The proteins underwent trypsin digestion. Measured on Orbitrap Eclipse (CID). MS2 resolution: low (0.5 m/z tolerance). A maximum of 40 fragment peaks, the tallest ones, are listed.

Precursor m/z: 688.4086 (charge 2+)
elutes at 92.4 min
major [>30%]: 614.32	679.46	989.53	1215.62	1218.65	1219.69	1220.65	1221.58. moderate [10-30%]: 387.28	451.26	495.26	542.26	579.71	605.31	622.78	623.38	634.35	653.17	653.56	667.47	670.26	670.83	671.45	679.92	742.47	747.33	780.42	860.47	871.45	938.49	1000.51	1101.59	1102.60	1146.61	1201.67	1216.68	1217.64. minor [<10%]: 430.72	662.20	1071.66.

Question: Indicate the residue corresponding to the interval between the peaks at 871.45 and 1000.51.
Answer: For a gap of 129.06, the match is glutamate (E), with residue mass 129.04.

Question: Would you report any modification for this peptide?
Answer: Yes, a TMTpro tag on the N-terminus.

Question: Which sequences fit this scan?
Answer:
#1 [TMTpro]-AEELLELVR, probability 0.99

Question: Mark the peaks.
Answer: {"y3+": 387.28, "b3+": 634.35, "p-H2O++": 679.46, "y6+": 742.47, "b4+": 747.33, "b5+": 860.47, "y7+": 871.45, "b6+": 989.53, "y8+": 1000.51, "b7+": 1102.60, "b8+": 1201.67}

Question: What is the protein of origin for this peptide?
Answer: ABC-type probable sulfate transporter, ATPase component (KY5_6339c, A0A291QIK6), residues 123 to 131.

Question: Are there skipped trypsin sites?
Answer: No missed cleavages.

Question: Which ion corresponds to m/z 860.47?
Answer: m/z: 860.47 | Ion: b5+ | Description: the first 5 residues (AEELL), charge 1+